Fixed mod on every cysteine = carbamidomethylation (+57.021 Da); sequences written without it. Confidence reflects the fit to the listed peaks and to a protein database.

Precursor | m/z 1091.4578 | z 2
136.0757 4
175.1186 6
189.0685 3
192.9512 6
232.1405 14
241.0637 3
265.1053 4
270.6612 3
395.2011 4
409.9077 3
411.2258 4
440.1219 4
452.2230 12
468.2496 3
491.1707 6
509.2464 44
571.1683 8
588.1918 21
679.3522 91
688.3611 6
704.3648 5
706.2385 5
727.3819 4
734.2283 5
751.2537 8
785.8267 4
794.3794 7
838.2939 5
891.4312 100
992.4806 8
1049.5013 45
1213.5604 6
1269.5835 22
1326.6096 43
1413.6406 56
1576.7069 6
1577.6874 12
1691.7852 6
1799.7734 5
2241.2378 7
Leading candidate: MGMGNNYSGGYGTPDGLGGYGR via the M+1 peak (prob. 90%)
Mods: none | Molecular formula: C91H133N27O32S2 | Bond coverage: 16 of 21 | From protein: Heterogeneous nuclear ribonucleoprotein H3 (HNRNPH3, P31942) | Species: Homo sapiens | Stretches of unproven order: M1-G2, M3-N5, G10-Y11, G16-L17
Assigned peaks: 175.1186 = y1, 232.1405 = y2, 395.2011 = y3, 452.2230 = y4, 509.2464 = y5, 679.3522 = y7, 794.3794 = y8, 891.4312 = y9, 992.4806 = y10, 1049.5013 = y11, 1269.5835 = y13, 1326.6096 = y14, 1413.6406 = y15, 1576.7069 = y16, 189.0685 = b2, 491.1707 = b5, 588.1918 = b6-NH3, 751.2537 = b7-NH3, 838.2939 = b8-NH3, 136.0757 = Imm-Y

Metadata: This sample is of Homo sapiens origin. Enzymatic digestion was performed using trypsin. MS2 fragmentation method: HCD.